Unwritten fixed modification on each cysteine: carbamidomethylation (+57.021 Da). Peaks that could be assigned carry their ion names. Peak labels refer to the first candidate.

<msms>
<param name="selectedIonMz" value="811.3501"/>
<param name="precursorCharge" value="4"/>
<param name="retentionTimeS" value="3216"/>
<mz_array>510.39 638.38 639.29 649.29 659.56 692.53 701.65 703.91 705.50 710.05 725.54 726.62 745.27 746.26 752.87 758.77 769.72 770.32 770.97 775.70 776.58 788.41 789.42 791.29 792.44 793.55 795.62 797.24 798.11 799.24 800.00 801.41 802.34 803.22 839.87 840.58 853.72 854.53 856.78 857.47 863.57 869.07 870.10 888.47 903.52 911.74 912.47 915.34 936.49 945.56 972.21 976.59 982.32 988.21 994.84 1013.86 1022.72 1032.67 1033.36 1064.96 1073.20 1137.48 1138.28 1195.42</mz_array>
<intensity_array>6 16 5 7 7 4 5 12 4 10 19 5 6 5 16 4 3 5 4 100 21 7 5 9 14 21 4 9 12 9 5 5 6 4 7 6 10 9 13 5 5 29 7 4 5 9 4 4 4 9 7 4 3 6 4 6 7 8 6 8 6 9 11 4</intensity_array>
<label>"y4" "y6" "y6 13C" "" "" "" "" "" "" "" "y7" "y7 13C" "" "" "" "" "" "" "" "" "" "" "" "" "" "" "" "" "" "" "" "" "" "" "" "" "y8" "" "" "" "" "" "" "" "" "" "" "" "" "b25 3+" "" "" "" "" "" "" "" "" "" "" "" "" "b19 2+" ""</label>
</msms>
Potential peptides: {"MTVAHM(ox)WFDN(deam)QIHEADTTEDQSGATFDK": "very low", "M(ox)TVAHMWFDN(deam)QIHEADTTEDQSGATFDK": "very low", "MTVAHM(ox)WFDNQIHEADTTEDQSGATFDK selected as M+1": "very low", "MTVAHM(ox)WFDNQ(deam)IHEADTTEDQSGATFDK": "very low"}
Protein match: Sodium/potassium-transporting ATPase subunit alpha-2 (Atp1a2, Q6PIE5); Location: 384-411; Protein's organism: Mus musculus; Observed mass: 3241.371 Da

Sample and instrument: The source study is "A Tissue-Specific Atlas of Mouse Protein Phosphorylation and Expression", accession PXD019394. The sample was sourced from Mus musculus. Part of a tissue atlas of mouse protein expression and phosphorylation across nine tissues. These runs hold brain protein expression profiled by GeLC-MS, with 12 gel slices, and testis phosphoproteome profiled by SCX fractionation and IMAC enrichment, with 12 fractions each injected twice. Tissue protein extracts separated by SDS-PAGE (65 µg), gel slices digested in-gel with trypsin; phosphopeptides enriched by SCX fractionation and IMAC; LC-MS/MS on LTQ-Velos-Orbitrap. The proteins had been digested by trypsin. The experiment used CID for fragmentation. Fragment m/z values are accurate only to about 0.5.